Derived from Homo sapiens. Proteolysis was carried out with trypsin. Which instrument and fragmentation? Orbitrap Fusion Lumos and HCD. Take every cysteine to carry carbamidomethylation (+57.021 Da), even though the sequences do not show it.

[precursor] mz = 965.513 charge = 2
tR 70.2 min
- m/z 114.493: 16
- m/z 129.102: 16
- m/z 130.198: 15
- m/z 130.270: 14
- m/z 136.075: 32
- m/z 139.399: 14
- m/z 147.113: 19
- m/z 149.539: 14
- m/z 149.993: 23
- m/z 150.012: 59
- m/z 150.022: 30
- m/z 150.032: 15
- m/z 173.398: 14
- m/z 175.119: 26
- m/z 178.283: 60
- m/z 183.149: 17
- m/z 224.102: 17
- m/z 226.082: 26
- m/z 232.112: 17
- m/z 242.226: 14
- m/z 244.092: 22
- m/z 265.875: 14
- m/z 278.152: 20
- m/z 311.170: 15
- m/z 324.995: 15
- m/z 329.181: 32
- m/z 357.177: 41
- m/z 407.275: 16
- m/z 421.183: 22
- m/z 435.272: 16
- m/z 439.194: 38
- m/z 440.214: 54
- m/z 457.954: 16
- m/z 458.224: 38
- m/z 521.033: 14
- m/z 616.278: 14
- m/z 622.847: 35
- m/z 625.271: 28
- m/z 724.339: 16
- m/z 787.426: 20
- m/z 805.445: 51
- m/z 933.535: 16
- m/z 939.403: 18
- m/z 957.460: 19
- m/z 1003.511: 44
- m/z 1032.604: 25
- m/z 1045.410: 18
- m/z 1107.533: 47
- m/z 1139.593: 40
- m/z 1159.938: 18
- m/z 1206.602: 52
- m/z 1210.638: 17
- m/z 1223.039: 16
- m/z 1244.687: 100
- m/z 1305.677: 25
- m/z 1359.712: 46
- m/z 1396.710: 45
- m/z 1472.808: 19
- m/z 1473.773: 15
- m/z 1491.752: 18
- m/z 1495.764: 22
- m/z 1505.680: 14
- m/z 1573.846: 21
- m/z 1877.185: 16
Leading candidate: [Acetyl]-SNITIDPDVKPGEYVIK, almost certain, 99%
Modified residues: acetylation on the N-terminus | Elemental formula: C87H140N20O29 | Intensity explained: 37% | Cleavages seen: 9 of 16 | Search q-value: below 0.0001 | Order not shown by the fragments: S1-N2, P7-D8, P11-I16
Peaks accounted for:
- y1-H2O, 129.102
- immonium Y, 136.075
- y1, 147.113
- b2-H2O, 226.082
- b2, 244.092
- a3, 329.181
- b3, 357.177
- b4-H2O, 440.214
- b4, 458.224
- y11 2+, 622.847
- y14 2+, 787.426
- y7, 805.445
- y8, 933.535
- y9, 1032.604
- y11, 1244.687
- y12, 1359.712
- y13, 1472.808
- y14, 1573.846